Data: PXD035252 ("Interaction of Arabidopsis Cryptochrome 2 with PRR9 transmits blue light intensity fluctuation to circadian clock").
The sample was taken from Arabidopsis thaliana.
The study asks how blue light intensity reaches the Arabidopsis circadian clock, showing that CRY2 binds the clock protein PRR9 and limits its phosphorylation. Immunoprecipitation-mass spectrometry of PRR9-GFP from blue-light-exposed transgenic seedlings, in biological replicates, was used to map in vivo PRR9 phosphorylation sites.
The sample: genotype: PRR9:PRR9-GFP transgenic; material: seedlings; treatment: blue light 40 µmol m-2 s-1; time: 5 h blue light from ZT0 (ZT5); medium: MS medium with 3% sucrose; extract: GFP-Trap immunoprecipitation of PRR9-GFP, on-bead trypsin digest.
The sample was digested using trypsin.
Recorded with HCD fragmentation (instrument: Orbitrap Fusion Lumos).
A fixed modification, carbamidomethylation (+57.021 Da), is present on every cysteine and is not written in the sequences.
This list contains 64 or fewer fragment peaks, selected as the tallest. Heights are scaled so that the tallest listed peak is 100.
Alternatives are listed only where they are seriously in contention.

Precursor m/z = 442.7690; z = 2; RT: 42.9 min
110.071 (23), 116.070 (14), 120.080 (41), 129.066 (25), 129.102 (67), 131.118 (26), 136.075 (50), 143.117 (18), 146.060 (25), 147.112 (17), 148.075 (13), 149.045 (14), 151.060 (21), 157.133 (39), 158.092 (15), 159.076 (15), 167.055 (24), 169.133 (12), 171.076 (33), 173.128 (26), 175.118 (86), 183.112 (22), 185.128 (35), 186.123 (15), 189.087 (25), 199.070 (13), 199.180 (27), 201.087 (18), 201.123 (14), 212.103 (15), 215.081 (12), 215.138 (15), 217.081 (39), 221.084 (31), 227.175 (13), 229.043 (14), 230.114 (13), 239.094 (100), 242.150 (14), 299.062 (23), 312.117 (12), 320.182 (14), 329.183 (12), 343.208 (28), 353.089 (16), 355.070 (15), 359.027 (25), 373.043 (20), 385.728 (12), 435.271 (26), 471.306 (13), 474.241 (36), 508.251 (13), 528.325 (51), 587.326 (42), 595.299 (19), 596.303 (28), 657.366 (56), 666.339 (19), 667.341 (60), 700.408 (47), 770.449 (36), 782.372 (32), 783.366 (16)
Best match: ALIINGQR - 0.70 or ALLINGQR - 0.20
Precursor neutral mass: 883.523 Da
What each peak is (first sequence):
175.118 → y1 +R
474.241 → y4 +NGQ
587.326 → y5 +I
700.408 → y6 +I
185.128 → b2 +AL
158.092 → y1-NH3
157.133 → a2
Probably mixed in: IQEALLEGKPAR (3+, m/z 442.26): b2 242.150, y3 343.208, y4 471.306, y5 528.325, y6 657.366, y7 770.449